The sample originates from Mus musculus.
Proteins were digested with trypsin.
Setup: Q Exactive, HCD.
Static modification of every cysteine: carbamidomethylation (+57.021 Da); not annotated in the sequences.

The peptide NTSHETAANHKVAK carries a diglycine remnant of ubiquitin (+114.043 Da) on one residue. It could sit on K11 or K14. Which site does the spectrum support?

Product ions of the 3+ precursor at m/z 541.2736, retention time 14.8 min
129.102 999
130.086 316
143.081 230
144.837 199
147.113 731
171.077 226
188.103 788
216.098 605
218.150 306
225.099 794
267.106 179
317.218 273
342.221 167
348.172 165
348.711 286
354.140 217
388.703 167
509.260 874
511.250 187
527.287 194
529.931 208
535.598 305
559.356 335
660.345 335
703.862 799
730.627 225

The answer is K11, corresponding to NTSHETAANHK(gg)VAK. Evidence: y1 at 147.113, y2 at 218.150 and y3 at 317.218. Fits K11. Does not fit K14.

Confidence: 0.99
What each peak is:
| m/z | ion |
|---|---|
| 129.102 | y1-H2O |
| 130.086 | y1-NH3 |
| 143.081 | internal AA |
| 147.113 | y1 |
| 188.103 | a2 |
| 216.098 | b2 |
| 218.150 | y2 |
| 225.099 | internal SH |
| 267.106 | internal HE |
| 317.218 | y3 |
| 348.711 | y5(2+) |
| 354.140 | internal SHE |
| 535.598 | precursor-NH3(3+) |
| 559.356 | y4 |
| 660.345 | y11(2+) |
| 703.862 | y12(2+) |